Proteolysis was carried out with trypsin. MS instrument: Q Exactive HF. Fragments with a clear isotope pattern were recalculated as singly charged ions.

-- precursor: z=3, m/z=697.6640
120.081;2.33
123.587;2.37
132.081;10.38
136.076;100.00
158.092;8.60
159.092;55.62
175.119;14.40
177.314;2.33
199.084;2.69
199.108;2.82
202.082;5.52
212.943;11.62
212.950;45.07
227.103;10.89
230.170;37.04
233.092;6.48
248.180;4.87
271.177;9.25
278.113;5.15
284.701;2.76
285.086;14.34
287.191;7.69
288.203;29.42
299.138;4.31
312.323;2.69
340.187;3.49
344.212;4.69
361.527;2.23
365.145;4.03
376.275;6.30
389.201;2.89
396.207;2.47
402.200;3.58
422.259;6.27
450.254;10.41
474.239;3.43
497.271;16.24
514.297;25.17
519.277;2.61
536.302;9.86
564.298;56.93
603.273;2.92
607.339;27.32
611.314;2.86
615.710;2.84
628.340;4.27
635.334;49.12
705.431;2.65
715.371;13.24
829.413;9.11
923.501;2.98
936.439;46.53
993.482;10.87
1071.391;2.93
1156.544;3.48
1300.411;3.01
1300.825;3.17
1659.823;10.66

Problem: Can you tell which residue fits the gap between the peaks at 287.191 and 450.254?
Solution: The difference is 163.063, which corresponds to tyrosine (Y), residue mass 163.063.

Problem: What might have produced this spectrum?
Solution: [TMT6plex]-GYNAWDYYNSNPELR
Probability: 99%

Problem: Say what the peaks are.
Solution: y1 +R (175.119); y2 +L (288.203); y4 +PE (514.297); y5 +N (628.340); y6 +S (715.371); y7 +N (829.413); b1 +[TMT6plex]-G (287.191); b2 +Y (450.254); b3 +N (564.298); b4 +A (635.334); b6 +WD (936.439); y1-NH3 (158.092); y2-NH3 (271.177); y4-NH3 (497.271); y5-NH3 (611.314); a2 (422.259); a3 (536.302); a4 (607.339); PE-CO internal (199.108); NS internal (202.082); PE internal (227.103); YN internal (278.113); PEL internal (340.187); YNS internal (365.145); immonium Y (136.076); immonium W (159.092); tag ion (230.170)

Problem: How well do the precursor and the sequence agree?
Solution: Error in ppm: +0.2 (calculated m/z 697.6638).